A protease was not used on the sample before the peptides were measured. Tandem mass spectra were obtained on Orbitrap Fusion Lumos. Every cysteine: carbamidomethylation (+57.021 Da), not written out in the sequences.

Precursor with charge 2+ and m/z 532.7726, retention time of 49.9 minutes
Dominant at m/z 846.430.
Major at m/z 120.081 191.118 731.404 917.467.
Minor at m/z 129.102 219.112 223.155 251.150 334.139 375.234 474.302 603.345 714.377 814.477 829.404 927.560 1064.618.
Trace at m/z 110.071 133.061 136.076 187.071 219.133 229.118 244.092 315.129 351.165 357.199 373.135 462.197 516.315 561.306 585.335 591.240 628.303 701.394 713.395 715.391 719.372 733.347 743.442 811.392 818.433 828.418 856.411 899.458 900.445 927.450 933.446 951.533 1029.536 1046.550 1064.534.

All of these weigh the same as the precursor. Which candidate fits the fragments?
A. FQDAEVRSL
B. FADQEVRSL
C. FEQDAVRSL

Answer: B, FADQEVRSL.

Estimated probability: 0.99
Annotated peaks:
* 120.081 = imm. F
* 187.071 = int AD
* 191.118 = a(2)
* 219.112 = b(2)
* 219.133 = y(2)
* 229.118 = int EV
* 244.092 = int DQ
* 315.129 = int ADQ
* 334.139 = b(3)
* 357.199 = y(6)-H2O^2+
* 373.135 = int DQE
* 375.234 = y(3)
* 462.197 = b(4)
* 474.302 = y(4)
* 585.335 = y(5)-H2O
* 591.240 = b(5)
* 603.345 = y(5)
* 713.395 = y(6)-H2O
* 714.377 = y(6)-NH3
* 731.404 = y(6)
* 828.418 = y(7)-H2O
* 829.404 = y(7)-NH3
* 846.430 = y(7)
* 899.458 = y(8)-H2O
* 900.445 = y(8)-NH3
* 917.467 = y(8)
* 933.446 = b(8)
* 1064.534 = prec